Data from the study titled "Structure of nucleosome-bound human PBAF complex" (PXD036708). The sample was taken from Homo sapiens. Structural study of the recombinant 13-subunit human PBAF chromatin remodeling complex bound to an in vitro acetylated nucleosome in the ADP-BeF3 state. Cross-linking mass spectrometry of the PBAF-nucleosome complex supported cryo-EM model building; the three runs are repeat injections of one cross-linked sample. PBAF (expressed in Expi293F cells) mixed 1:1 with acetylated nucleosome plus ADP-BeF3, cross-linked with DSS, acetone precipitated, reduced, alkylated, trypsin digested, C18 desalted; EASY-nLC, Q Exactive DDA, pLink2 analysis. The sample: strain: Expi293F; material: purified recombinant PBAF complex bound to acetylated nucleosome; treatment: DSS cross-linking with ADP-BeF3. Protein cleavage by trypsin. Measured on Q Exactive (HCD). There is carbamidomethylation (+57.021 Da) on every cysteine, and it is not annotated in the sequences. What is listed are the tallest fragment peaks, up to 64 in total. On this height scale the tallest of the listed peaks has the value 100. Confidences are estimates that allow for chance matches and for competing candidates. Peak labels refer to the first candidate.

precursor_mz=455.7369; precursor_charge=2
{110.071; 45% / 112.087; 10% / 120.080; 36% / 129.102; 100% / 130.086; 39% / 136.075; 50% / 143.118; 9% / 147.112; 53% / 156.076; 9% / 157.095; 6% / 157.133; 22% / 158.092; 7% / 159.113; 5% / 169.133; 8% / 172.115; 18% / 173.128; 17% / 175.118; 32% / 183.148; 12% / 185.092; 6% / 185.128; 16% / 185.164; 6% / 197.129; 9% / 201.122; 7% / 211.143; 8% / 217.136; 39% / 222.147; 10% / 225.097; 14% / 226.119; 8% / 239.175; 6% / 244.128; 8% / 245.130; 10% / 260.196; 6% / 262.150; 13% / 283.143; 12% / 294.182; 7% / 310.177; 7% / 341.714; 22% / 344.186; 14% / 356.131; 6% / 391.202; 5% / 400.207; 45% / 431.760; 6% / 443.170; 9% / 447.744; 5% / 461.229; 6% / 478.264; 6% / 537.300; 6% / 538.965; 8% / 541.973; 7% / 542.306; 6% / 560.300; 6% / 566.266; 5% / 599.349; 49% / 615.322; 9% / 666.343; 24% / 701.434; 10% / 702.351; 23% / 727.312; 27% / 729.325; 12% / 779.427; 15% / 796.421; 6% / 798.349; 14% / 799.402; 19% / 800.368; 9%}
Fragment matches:
129.102,y(1)-18
147.112,y(1)
217.136,a(2)
130.086,y(1)-17
120.080,imm. F
666.343,y(5)
779.427,y(6)
245.130,b(2)
294.182,y(2)
537.300,y(4)
Peptide matches:
* MLEDKFK: secure
PTMs: none; Chemical formula: C41H67N9O12S; Calculated mass: 909.4630 Da; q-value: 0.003